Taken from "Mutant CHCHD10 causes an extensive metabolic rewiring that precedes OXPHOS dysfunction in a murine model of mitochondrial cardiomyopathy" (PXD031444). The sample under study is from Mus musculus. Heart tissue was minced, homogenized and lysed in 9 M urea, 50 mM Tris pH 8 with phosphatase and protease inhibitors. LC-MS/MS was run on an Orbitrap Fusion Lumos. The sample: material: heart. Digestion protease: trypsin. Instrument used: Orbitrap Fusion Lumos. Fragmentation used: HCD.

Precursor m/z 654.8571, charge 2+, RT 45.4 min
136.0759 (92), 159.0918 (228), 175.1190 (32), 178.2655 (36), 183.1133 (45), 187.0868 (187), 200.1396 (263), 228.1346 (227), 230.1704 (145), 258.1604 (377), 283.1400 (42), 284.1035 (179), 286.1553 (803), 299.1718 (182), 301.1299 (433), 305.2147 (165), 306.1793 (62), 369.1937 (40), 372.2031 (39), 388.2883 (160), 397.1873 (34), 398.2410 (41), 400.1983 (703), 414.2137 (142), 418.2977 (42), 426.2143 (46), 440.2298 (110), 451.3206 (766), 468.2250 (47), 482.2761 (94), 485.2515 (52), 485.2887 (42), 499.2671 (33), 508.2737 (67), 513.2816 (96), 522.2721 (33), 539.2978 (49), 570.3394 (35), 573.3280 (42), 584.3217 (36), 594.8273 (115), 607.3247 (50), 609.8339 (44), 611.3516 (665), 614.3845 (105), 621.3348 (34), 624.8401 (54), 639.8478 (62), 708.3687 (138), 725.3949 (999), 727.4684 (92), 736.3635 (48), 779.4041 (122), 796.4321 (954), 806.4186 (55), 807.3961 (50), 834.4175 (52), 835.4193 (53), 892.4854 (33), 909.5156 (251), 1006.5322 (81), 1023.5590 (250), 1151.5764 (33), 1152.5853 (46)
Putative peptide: VWNLANC[Carbamidomethyl]K[TMTpro] (prob. 0.99)
Elemental formula: C52[13C]7H94N14[15N]2O15S | Precursor error: +1.2 ppm | From protein: Small ribosomal subunit protein RACK1 (Rack1, P68040) | Residues whose order the peaks leave open: V1-W2
Interpreted peaks: [(451.3206, "y_1"), (611.3516, "y_2"), (725.3949, "y_3"), (796.4321, "y_4"), (909.5156, "y_5"), (1023.5590, "y_6"), (286.1553, "b_2"), (400.1983, "b_3"), (513.2816, "b_4"), (584.3217, "b_5"), (708.3687, "y_3-NH3"), (779.4041, "y_4-NH3"), (892.4854, "y_5-NH3"), (1006.5322, "y_6-NH3"), (258.1604, "a_2"), (372.2031, "a_3"), (485.2887, "a_4"), (200.1396, "internal-NL-CO"), (228.1346, "internal-NL"), (299.1718, "internal-NLA"), (301.1299, "internal-WN"), (414.2137, "internal-WNL"), (485.2515, "internal-WNLA"), (159.0918, "immonium W"), (305.2147, "whole tag")]